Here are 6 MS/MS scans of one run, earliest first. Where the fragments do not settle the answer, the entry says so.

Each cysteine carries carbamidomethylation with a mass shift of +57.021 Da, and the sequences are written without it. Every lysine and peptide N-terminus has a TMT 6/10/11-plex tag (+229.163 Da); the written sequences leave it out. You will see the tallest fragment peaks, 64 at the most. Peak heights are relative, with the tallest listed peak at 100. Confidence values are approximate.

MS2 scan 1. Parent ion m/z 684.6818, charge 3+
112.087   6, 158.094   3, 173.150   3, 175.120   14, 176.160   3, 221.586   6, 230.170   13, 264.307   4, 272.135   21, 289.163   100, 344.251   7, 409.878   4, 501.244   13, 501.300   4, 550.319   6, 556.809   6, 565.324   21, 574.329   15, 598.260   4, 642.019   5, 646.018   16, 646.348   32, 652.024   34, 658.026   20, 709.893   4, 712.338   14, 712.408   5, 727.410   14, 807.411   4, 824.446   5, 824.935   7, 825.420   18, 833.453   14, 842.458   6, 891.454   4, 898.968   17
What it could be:
* RDS[+79.9663]SKDLPNPDNR	55%
* RDSS[+79.9663]KDLPNPDNR	40%
Organism: Mus musculus
Marked peaks, assuming the first: {"y1": 175.120, "y2": 289.163, "y4": 501.244, "y6": 712.338, "y7": 825.420, "b2": 501.300, "b10^2": 824.935, "y1-NH3": 158.094, "y2-NH3": 272.135, "y5-NH3": 598.260, "y7-H2O": 807.411, "b6-H3PO4^2": 565.324, "b9-H3PO4^2": 727.410, "b11-H3PO4^2": 833.453, "prec-H3PO4^3": 652.024, "immonium R-NH3": 112.087, "intact tag": 230.170}

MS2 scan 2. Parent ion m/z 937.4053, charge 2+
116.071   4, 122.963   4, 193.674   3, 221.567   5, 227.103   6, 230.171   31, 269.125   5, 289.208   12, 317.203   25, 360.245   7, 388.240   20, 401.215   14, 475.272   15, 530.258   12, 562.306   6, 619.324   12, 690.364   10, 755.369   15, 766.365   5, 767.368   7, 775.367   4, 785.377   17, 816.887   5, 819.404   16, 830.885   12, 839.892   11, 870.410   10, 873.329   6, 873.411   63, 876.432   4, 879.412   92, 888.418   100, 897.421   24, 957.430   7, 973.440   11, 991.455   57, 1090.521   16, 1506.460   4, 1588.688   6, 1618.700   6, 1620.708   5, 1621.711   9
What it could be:
* SASSGAEGDVSS[+79.9663]EREP	70%
* SASSGAEGDVS[+79.9663]SEREP	30%
Organism: Mus musculus
Marked peaks, assuming the first: {"y1": 116.071, "y3": 401.215, "y4": 530.258, "b1": 317.203, "b2": 388.240, "b3": 475.272, "b4": 562.306, "b5": 619.324, "b6": 690.364, "b7": 819.404, "b8": 876.432, "b9": 991.455, "b10": 1090.521, "y2-H2O": 227.103, "y7-H3PO4": 785.377, "y9-H3PO4": 957.430, "b9-H2O": 973.440, "b14-H3PO4^2": 766.365, "b15-H3PO4^2": 830.885, "a1": 289.208, "a2": 360.245, "prec-H3PO4^2": 888.418, "intact tag": 230.171}

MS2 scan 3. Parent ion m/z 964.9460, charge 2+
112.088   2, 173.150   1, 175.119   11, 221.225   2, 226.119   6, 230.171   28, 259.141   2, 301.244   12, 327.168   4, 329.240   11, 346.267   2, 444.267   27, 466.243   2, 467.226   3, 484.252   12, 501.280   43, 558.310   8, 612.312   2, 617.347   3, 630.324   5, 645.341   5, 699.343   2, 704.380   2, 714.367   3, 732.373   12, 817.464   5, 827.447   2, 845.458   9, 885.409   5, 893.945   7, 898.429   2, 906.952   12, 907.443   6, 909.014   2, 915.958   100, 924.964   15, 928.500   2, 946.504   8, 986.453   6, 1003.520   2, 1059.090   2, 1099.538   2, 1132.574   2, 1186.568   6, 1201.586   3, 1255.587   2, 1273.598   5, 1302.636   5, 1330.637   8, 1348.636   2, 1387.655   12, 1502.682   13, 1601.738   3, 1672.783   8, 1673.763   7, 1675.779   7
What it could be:
* VDNSSLTGES[+79.9663]EPQTR	99%
Marked peaks: {"y1": 175.119, "y4": 501.280, "y5": 630.324, "b1": 329.240, "b2": 444.267, "b3": 558.310, "b4": 645.341, "b5": 732.373, "b6": 845.458, "b7": 946.504, "b8": 1003.520, "b9": 1132.574, "y2-NH3": 259.141, "y4-NH3": 484.252, "y5-H2O": 612.312, "y6-H3PO4": 699.343, "y8-H3PO4": 885.409, "y9-H3PO4": 986.453, "y10-H3PO4": 1099.538, "y11-H3PO4": 1186.568, "y12-H3PO4": 1273.598, "y13-H3PO4": 1387.655, "y14-H3PO4": 1502.682, "b5-H2O": 714.367, "b6-H2O": 827.447, "b7-H2O": 928.500, "b10-H3PO4": 1201.586, "b11-H3PO4": 1330.637, "a1": 301.244, "a4": 617.347, "a5": 704.380, "a6": 817.464, "prec-H3PO4^2": 915.958, "int. PQ": 226.119, "int. PQT": 327.168, "immonium R-NH3": 112.088, "intact tag": 230.171}

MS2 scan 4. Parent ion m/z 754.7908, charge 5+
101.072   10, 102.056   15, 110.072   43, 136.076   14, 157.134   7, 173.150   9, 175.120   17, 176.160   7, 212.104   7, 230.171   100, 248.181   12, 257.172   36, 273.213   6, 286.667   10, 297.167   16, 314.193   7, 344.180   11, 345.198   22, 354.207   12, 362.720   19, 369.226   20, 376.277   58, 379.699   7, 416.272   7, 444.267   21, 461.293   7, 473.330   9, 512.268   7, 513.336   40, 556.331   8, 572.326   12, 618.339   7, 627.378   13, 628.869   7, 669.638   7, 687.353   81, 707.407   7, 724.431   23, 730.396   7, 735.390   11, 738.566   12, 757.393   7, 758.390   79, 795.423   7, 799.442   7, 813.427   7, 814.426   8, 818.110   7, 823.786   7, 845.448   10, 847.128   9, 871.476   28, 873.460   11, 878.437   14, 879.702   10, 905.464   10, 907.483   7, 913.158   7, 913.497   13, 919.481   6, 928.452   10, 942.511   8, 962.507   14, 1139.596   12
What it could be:
* DVQDAIAQS[+79.9663]PEKEAKDYEM[+15.9949]NPNHK	95%
Organism: Mus musculus
Marked peaks: {"y1": 376.277, "y2": 513.336, "y2^2": 257.172, "y3": 627.378, "y3^2": 314.193, "y4": 724.431, "y4^2": 362.720, "b1": 345.198, "b2": 444.267, "b3": 572.326, "b4": 687.353, "b5": 758.390, "b6": 871.476, "b7": 942.511, "y4-NH3": 707.407, "y4-NH3^2": 354.207, "b9-H3PO4": 1139.596, "a2": 416.272, "a5": 730.396, "int. NP": 212.104, "immonium Q": 101.072, "immonium E": 102.056, "immonium H": 110.072, "immonium Y": 136.076, "intact tag": 230.171}

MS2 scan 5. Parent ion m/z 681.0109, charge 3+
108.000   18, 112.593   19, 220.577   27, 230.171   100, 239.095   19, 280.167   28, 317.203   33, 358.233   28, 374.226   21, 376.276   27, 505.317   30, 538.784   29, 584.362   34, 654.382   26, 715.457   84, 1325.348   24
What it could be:
* SPSLS[+79.9663]PSPPS[+79.9663]PIEK	50%
* SPSLSPS[+79.9663]PPS[+79.9663]PIEK	20%
* SPS[+79.9663]LSPSPPS[+79.9663]PIEK	10%
* SPSLS[+79.9663]PS[+79.9663]PPSPIEK	5%
Organism: Mus musculus
Marked peaks, assuming the first: {"y1": 376.276, "y2": 505.317, "y4": 715.457, "y4^2": 358.233, "y7^2": 538.784, "b1": 317.203, "intact tag": 230.171}

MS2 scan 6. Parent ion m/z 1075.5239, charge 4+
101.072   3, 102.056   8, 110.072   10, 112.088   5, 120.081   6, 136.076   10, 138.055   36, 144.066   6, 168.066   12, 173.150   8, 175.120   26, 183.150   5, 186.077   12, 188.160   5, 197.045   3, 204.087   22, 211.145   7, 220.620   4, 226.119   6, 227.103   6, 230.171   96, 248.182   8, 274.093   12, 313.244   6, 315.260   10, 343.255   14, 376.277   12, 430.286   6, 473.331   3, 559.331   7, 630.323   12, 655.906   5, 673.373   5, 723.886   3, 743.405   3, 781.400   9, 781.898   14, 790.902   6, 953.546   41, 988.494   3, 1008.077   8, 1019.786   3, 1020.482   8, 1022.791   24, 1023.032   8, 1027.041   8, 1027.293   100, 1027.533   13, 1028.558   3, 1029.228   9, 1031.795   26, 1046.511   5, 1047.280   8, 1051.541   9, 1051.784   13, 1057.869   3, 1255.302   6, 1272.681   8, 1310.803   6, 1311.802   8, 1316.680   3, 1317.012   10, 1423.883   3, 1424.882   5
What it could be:
* ISENYS[+79.9663]DKS[+79.9663]DVENADESSSSILKPLISPAAER	15%
* ISENYS[+79.9663]DKSDVENADES[+79.9663]SSSILKPLISPAAER	10%
* ISENYS[+79.9663]DKSDVENADESSS[+79.9663]SILKPLISPAAER	10%
* ISENYS[+79.9663]DKSDVENADESS[+79.9663]SSILKPLISPAAER	10%
Marked peaks, assuming the first: {"y1": 175.120, "y6": 630.323, "y7": 743.405, "y9": 953.546, "y10": 1310.803, "y10^2": 655.906, "y11": 1423.883, "b1": 343.255, "b2": 430.286, "b3": 559.331, "b4": 673.373, "b7-H3PO4": 1020.482, "a1": 315.260, "immonium E": 102.056, "immonium R-NH3": 112.088, "immonium Y": 136.076, "intact tag": 230.171, "y10 iso1": 1311.802}

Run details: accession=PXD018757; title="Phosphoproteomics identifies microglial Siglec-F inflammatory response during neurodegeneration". Derived from Mus musculus. The sample: method: TMT labelled, phosphopeptide enrichment, LC-MS/MS. Proteins were cut into peptides with trypsin. Note that fragmentation was by HCD.